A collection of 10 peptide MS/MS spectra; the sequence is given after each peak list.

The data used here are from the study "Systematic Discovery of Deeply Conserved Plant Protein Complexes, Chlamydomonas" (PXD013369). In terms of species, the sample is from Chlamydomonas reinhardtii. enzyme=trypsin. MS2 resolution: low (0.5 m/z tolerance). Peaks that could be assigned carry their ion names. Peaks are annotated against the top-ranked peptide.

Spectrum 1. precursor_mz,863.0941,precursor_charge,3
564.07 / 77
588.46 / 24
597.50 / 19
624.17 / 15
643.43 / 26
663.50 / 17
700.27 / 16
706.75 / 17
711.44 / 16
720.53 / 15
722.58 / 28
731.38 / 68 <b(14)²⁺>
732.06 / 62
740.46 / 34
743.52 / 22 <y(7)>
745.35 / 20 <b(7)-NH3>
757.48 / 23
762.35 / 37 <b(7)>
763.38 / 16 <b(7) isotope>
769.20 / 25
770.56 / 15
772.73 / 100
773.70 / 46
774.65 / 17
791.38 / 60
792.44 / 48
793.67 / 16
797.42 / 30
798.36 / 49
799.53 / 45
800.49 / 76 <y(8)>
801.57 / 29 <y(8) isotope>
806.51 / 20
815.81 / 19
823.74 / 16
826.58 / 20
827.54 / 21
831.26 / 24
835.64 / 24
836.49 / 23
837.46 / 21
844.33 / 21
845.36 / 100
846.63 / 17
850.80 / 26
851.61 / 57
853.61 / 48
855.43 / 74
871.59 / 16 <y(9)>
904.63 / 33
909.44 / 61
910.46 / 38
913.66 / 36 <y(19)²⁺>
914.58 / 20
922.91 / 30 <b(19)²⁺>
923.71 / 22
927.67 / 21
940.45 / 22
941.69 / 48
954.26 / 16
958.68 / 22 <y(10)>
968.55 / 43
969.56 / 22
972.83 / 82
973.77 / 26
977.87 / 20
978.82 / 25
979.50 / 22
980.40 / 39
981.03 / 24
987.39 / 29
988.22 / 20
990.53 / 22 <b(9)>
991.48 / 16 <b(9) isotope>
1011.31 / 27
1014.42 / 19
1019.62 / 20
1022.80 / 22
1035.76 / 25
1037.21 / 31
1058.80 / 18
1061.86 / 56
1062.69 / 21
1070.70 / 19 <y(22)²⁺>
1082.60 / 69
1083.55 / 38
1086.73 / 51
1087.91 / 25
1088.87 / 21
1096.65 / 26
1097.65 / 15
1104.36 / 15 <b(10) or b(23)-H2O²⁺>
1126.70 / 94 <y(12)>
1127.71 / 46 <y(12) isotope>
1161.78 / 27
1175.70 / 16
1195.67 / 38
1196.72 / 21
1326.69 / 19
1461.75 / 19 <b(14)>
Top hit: C(cam)STVTNVDINAANTPASAGPLGLESK
ID confidence: highly likely
Precursor mass error: +0.4 ppm
Bonds covered: 8 of 25
Residues whose order the peaks leave open: C1-V4, T5-V7, D8-I9, N10-T14, P15-A16, P20-K26

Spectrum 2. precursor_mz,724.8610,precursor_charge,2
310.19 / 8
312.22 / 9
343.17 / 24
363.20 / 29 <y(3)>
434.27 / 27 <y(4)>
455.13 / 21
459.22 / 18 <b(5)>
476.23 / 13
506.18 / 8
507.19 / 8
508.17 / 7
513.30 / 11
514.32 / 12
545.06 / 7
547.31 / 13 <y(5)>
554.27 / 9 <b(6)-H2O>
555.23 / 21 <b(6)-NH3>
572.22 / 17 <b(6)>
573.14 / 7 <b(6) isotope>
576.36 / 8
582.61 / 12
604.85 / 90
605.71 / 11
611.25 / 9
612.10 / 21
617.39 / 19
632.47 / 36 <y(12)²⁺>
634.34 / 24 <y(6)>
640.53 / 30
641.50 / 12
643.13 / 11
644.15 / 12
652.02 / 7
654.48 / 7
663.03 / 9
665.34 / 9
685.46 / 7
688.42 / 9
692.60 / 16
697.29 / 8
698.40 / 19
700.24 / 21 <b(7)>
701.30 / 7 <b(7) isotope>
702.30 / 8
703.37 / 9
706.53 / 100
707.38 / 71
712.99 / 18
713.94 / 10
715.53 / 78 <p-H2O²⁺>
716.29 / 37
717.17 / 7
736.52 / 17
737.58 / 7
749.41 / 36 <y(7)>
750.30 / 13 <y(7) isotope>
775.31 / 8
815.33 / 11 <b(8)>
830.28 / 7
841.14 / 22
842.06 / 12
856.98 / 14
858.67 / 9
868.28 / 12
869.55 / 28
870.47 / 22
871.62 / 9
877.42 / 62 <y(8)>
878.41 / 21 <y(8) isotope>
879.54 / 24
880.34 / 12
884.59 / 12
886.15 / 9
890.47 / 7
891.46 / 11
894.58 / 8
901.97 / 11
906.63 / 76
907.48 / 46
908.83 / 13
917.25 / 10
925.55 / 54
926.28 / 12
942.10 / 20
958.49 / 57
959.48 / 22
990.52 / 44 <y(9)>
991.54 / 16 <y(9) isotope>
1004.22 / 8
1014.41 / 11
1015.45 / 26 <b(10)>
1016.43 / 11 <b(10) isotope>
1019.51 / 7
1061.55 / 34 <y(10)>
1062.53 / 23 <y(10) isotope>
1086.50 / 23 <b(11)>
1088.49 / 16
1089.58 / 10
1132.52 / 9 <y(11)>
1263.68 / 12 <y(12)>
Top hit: GQMAALQDSLATSR
ID confidence: almost certain
Precursor mass error: -1.0 ppm
Bonds covered: 10 of 13
Residues whose order the peaks leave open: G1-Q2, T12-R14

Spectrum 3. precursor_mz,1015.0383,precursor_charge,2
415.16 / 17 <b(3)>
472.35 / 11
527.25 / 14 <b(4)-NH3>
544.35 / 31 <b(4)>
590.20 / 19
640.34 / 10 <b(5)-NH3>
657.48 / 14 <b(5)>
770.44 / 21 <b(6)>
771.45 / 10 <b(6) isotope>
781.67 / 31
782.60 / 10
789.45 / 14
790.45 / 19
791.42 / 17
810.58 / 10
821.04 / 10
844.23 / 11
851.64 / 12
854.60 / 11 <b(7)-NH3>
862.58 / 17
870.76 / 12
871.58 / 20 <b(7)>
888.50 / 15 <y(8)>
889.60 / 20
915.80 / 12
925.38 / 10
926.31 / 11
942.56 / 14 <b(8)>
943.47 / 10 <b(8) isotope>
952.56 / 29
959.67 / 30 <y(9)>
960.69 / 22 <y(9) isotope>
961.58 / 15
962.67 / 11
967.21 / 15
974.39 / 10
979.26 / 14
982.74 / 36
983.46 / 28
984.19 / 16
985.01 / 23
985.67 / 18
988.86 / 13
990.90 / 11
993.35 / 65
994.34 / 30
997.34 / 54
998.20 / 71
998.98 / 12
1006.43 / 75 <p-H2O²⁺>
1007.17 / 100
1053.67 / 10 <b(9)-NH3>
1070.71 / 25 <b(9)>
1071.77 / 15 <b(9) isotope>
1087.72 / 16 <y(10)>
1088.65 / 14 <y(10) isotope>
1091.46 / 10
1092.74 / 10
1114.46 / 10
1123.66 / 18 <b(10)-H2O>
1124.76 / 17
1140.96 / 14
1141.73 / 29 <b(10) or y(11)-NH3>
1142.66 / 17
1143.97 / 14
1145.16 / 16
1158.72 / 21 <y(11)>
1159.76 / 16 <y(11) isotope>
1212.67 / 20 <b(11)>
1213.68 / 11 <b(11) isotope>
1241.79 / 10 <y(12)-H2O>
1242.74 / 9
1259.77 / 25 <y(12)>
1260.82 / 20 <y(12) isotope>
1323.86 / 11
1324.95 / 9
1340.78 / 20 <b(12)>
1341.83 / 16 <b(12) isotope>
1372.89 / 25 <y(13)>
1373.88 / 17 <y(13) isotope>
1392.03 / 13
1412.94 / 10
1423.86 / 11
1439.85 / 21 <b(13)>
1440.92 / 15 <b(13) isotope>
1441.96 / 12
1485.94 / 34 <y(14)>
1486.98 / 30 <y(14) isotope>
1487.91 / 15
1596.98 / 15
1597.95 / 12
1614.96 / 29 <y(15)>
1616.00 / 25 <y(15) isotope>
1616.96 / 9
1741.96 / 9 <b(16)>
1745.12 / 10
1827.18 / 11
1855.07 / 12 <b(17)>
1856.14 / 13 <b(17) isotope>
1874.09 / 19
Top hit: REEEILTAQAAQVSSQIR
ID confidence: almost certain
Precursor mass error: +1.0 ppm
Bonds covered: 13 of 17
Residues whose order the peaks leave open: R1-E3, S14-Q16

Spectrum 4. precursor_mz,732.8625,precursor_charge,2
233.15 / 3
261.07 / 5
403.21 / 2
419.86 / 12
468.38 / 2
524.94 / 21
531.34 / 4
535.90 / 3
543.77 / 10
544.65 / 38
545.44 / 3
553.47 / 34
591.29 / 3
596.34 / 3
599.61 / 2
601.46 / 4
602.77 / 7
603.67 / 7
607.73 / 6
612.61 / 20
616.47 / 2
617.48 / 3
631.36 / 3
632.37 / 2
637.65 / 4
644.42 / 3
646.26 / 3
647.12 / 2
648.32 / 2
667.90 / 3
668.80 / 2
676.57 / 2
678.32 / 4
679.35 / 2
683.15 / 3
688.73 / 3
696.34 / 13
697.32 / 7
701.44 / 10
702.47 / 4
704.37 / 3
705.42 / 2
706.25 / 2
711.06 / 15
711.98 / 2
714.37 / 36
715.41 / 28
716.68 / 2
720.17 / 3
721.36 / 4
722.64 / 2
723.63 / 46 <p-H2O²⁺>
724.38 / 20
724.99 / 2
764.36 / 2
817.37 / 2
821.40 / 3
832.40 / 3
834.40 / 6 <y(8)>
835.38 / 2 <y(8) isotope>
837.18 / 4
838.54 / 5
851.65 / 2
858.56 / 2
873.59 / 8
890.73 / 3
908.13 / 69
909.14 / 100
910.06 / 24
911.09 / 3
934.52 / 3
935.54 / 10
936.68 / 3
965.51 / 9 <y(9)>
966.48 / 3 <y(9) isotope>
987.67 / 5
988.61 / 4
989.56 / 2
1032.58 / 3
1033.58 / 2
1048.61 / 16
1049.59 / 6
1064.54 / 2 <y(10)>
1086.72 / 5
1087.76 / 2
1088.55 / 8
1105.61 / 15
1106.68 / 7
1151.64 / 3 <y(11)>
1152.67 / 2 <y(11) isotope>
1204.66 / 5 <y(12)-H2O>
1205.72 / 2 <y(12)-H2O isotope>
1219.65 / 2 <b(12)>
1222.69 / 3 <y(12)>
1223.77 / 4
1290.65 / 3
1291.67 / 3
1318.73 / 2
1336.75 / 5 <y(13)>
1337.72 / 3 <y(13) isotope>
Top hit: KNASVMGEAMEAVK
ID confidence: highly likely
Precursor mass error: -0.5 ppm
Bonds covered: 7 of 13
Residues whose order the peaks leave open: G7-A12, V13-K14

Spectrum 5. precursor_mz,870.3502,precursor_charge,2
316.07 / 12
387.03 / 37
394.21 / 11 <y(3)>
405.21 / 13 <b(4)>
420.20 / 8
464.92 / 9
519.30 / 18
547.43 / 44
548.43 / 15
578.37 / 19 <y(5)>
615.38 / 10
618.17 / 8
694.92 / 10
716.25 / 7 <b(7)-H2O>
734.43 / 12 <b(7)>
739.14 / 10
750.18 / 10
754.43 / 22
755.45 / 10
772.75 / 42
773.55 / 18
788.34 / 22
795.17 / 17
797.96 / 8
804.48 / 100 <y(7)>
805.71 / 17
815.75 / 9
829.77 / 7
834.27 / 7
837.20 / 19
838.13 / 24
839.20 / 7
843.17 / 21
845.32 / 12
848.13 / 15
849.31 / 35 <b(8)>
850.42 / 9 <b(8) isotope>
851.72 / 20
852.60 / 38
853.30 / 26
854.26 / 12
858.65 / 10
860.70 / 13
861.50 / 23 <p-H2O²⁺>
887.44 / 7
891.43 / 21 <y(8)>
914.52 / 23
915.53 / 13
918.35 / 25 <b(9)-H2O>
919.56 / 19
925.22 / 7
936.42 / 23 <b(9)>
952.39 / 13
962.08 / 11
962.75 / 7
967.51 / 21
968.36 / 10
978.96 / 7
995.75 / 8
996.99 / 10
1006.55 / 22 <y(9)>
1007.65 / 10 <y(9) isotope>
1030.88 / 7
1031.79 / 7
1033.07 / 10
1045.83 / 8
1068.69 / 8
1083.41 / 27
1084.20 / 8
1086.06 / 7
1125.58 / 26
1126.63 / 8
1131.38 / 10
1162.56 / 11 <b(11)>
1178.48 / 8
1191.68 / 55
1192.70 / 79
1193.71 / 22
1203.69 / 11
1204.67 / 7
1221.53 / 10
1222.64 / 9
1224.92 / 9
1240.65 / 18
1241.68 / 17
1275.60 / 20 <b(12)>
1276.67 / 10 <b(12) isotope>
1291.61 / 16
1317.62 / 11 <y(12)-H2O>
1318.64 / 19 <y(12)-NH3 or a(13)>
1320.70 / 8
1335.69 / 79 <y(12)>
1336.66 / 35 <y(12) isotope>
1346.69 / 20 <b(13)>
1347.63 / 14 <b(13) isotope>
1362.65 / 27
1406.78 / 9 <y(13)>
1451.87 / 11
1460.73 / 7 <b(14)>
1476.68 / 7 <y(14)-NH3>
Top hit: DMSAPTMDSPELANM(ox)N
ID confidence: almost certain
Precursor mass error: +0.6 ppm
Bonds covered: 9 of 15
Residues whose order the peaks leave open: D1-S3, P5-M7, P10-E11, M15-N16

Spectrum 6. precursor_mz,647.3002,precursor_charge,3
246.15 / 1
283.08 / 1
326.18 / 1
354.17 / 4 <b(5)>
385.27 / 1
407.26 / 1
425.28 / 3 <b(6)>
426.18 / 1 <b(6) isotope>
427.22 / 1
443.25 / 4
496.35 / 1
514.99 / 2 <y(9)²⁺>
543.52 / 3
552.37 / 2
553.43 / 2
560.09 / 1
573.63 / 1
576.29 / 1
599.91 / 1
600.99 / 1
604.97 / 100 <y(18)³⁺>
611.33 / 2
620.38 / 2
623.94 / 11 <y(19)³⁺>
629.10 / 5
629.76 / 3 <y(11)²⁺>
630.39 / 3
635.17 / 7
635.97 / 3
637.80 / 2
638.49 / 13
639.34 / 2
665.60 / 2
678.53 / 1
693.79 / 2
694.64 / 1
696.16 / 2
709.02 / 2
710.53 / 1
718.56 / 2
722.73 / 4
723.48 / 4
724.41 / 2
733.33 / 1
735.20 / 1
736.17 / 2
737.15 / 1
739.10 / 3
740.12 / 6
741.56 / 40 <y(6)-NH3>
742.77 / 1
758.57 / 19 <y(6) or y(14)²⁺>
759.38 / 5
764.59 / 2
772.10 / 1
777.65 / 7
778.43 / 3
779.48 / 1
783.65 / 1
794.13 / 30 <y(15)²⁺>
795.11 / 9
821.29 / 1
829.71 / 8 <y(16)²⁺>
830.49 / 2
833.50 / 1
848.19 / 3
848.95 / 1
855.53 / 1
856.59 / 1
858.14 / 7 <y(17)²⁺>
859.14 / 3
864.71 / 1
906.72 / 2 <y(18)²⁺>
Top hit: AGPGAAADADDAAQFLAHDR
ID confidence: almost certain
Precursor mass error: -1.7 ppm
Bonds covered: 8 of 19
Residues whose order the peaks leave open: A7-A9, A12-R20

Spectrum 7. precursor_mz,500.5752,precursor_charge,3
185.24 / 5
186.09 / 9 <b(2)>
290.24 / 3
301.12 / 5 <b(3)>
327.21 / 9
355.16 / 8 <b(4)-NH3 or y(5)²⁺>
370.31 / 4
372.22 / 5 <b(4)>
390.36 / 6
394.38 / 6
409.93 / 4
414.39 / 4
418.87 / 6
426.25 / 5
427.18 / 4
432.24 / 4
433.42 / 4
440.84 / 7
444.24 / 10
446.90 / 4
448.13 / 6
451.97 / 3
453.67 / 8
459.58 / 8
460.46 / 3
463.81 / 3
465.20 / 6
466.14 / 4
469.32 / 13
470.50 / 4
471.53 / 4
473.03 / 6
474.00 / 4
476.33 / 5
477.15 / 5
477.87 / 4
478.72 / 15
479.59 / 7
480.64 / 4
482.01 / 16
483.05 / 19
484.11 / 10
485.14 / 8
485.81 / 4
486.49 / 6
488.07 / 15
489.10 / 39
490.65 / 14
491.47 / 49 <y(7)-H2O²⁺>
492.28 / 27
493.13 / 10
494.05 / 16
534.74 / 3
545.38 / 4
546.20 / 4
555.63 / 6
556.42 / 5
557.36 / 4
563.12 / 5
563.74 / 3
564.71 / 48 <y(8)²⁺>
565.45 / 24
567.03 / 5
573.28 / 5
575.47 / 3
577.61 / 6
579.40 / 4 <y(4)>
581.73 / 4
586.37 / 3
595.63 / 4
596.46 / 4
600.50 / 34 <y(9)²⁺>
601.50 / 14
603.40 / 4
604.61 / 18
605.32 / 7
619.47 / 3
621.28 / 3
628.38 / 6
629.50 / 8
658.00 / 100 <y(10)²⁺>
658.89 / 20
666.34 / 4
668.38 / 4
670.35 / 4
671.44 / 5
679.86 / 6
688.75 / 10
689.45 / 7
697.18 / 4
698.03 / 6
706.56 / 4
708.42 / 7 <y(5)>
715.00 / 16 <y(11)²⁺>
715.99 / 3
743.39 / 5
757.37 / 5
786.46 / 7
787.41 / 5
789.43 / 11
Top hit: ANDAEYQEYIKR
ID confidence: highly likely
Precursor mass error: -1.0 ppm
Bonds covered: 6 of 11
Residues whose order the peaks leave open: E5-Q7, Y9-R12

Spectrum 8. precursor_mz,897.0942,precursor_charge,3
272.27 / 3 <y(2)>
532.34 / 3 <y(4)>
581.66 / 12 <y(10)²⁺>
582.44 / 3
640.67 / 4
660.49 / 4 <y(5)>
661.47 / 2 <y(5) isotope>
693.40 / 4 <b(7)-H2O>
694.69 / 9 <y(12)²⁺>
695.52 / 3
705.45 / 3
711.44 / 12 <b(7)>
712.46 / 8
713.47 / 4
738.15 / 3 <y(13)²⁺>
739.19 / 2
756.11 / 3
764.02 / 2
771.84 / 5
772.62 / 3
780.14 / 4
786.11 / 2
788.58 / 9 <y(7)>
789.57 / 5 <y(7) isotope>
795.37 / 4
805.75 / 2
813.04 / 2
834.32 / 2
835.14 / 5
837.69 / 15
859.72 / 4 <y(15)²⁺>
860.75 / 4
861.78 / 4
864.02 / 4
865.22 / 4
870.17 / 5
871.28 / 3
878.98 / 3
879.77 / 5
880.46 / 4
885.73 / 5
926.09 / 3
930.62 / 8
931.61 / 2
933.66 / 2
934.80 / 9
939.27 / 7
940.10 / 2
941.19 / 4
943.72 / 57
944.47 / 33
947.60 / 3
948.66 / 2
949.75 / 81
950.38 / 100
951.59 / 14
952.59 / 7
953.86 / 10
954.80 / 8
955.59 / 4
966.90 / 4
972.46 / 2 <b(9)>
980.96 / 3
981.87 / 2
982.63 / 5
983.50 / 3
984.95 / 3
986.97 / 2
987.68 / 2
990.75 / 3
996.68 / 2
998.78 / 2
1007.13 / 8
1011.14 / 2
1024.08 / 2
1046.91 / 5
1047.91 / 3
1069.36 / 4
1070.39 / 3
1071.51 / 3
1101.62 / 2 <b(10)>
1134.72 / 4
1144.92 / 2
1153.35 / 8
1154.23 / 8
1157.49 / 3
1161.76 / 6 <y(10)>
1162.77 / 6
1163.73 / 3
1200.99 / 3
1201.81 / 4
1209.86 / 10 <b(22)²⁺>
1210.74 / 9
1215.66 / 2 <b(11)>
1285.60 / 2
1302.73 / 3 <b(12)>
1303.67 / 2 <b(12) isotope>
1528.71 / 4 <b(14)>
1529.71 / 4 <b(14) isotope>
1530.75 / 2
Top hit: AYNGFGTNFENSPEPIYGAQFLPR
ID confidence: almost certain
Precursor mass error: -0.0 ppm
Bonds covered: 10 of 23
Residues whose order the peaks leave open: A1-T7, N8-F9, P13-E14, P15-Y17, G18-A19, F21-L22, P23-R24

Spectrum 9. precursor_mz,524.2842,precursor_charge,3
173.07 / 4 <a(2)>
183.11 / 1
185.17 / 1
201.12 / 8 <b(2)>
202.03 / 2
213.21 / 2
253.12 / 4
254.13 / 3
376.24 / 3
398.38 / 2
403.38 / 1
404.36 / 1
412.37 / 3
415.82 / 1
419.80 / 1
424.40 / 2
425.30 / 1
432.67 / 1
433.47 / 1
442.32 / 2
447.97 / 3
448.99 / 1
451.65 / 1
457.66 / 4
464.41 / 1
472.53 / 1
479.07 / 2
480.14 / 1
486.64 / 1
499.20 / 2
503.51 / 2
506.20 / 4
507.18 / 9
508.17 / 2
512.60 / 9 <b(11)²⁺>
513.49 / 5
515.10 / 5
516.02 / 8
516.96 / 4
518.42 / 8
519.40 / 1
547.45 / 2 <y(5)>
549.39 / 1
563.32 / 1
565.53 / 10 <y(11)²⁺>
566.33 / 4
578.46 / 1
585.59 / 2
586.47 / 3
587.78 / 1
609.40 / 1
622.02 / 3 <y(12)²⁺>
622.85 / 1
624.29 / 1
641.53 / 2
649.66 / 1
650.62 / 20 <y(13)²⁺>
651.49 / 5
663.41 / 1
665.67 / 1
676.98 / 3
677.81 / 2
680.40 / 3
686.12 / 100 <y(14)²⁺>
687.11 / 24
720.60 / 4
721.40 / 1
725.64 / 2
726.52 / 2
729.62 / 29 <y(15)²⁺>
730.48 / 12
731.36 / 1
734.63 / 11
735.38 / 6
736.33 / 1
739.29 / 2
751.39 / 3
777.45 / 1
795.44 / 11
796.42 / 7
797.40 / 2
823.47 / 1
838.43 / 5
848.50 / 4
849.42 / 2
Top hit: LSAGLTTHDGAVTSLK
ID confidence: almost certain
Precursor mass error: -3.5 ppm
Bonds covered: 6 of 15
Residues whose order the peaks leave open: T6-A11, V12-K16

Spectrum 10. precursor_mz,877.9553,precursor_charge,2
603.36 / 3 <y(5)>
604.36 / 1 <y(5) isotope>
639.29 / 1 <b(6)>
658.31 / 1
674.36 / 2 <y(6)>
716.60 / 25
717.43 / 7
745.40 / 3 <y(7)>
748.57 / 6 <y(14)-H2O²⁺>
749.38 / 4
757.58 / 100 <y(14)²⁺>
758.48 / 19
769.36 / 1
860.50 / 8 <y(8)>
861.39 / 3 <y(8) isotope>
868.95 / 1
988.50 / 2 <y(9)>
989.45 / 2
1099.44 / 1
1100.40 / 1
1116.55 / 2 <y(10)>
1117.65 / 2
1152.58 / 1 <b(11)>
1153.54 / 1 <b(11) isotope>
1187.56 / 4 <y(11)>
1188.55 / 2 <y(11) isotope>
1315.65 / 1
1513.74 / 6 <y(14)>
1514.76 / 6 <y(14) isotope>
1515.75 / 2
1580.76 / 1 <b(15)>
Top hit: LQPTQAQQDAASELVR
ID confidence: almost certain
Precursor mass error: +0.1 ppm
Bonds covered: 9 of 15
Residues whose order the peaks leave open: L1-Q2, P3-Q5, S12-V15